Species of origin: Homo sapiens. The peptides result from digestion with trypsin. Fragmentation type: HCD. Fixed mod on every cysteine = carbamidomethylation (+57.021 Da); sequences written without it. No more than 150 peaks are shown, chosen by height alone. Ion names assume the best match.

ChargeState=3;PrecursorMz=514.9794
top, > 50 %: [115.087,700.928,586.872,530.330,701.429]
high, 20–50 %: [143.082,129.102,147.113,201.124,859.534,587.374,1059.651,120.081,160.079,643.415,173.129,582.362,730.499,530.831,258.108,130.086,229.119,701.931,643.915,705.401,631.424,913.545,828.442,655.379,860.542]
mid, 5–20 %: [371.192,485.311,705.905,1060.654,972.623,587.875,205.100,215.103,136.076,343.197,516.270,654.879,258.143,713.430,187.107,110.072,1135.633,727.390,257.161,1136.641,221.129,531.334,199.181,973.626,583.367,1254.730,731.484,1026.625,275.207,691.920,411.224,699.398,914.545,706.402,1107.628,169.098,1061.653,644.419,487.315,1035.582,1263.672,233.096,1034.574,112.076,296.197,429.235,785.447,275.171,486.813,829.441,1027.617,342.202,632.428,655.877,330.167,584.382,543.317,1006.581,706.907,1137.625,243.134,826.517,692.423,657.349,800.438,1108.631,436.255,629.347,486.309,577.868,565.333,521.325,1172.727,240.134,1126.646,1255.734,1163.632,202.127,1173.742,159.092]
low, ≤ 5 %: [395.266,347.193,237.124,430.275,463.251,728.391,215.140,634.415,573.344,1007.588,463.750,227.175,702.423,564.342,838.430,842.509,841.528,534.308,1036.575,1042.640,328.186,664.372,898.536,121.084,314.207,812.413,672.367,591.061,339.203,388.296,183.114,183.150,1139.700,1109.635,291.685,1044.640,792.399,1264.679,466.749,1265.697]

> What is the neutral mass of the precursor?
Take the m/z, subtract 1.00728, multiply what remains by 3, and you get 1541.916 Da.

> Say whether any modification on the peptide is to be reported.
Yes. Present: carbamylation on the N-terminus.

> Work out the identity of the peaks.
147.113 → y1
275.207 → y2
388.296 → y3
631.424 → y5
730.499 → y6
859.534 → y7
430.275 → y7^2
972.623 → y8
486.813 → y8^2
1059.651 → y9
530.330 → y9^2
1172.727 → y10
586.872 → y10^2
643.415 → y11^2
700.928 → y12^2
143.082 → b1
258.108 → b2
371.192 → b3
129.102 → y1-H2O
130.086 → y1-NH3
841.528 → y7-H2O
842.509 → y7-NH3
521.325 → y9-H2O^2
577.868 → y10-H2O^2
691.920 → y12-H2O^2
1137.625 → b10-H2O
115.087 → a1
343.197 → a3
169.098 → int. VS-H2O
173.129 → int. LS-CO
183.114 → int. LS-H2O
187.107 → int. VS
199.181 → int. LL-CO
201.124 → int. LS
215.140 → int. LE-CO
227.175 → int. LL
229.119 → int. DL
243.134 → int. LE
296.197 → int. LLS-H2O
314.207 → int. LLS
330.167 → int. SLE
342.202 → int. DLL
429.235 → int. DLLS
202.127 → int. LS isotope
487.315 → y8^2 isotope
530.831 → y9^2 isotope
531.334 → y9^2 2nd isotope
587.374 → y10^2 isotope
587.875 → y10^2 2nd isotope
632.428 → y5 isotope
643.915 → y11^2 isotope
644.419 → y11^2 2nd isotope
692.423 → y12-H2O^2 isotope
701.429 → y12^2 isotope
701.931 → y12^2 2nd isotope
860.542 → y7 isotope
973.626 → y8 isotope
1060.654 → y9 isotope
1061.653 → y9 2nd isotope

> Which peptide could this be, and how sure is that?
[Carbamyl]-VDLLSLEVSRIKK
Conf.: 0.99
Lower-ranked matches: none

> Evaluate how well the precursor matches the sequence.
Using the theoretical m/z of 514.9786, one obtains an error of +1.5 ppm.

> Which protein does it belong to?
BEN domain-containing protein 3 (BEND3, Q5T5X7), residues 217 to 229.

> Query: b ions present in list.
b1, b2 and b3.

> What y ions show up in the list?
y1, y2, y3, y5, y6, y7, y8, y9, y10, y11 and y12.